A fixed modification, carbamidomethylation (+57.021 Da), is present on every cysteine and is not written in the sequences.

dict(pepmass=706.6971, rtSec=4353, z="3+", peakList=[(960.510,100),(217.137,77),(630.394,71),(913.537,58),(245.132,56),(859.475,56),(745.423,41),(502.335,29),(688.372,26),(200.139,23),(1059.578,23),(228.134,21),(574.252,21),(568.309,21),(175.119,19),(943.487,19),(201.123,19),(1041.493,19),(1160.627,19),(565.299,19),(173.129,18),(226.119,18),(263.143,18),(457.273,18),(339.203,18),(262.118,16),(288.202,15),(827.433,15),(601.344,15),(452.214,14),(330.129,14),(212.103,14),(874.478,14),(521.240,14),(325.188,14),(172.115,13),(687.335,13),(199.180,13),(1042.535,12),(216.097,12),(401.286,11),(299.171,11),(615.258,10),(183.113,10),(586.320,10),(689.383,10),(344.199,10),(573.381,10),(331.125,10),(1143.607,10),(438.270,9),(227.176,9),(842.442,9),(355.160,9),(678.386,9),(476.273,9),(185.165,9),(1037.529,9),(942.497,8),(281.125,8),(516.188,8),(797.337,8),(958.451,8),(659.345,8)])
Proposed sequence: MLVDDIGDVTVTNDGATILR
Confidence: 99%
Modifications: none; Calculated monoisotopic mass: 2117.0674 Da; Mass error: +1.0 ppm; Share of listed intensity explained: 55%
Labelled peaks:
m/z 173.129: int VT-CO
m/z 175.119: y1
m/z 183.113: int VT-H2O
m/z 199.180: int IL-CO
m/z 201.123: int VT
m/z 216.097: int TN
m/z 217.137: a2
m/z 227.176: int IL
m/z 245.132: b2
m/z 288.202: y2
m/z 330.129: int VDD
m/z 331.125: int TND
m/z 344.199: b3
m/z 401.286: y3
m/z 502.335: y4
m/z 574.252: b5
m/z 630.394: y6
m/z 659.345: a6
m/z 687.335: b6
m/z 745.423: y7
m/z 842.442: y8-NH3
m/z 942.497: y9-H2O
m/z 943.487: y9-NH3
m/z 958.451: b9
m/z 960.510: y9
m/z 1041.493: b10-H2O
m/z 1059.578: y10
m/z 1143.607: y11-NH3
m/z 1160.627: y11

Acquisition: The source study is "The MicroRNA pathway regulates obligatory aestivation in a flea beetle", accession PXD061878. Sample source (organism): Psylliodes chrysocephalus. Sample details: material: whole body, adult females (pool of 4). Digestion of the proteins employed trypsin. Peptides were fragmented with HCD and the spectra were recorded on Q Exactive.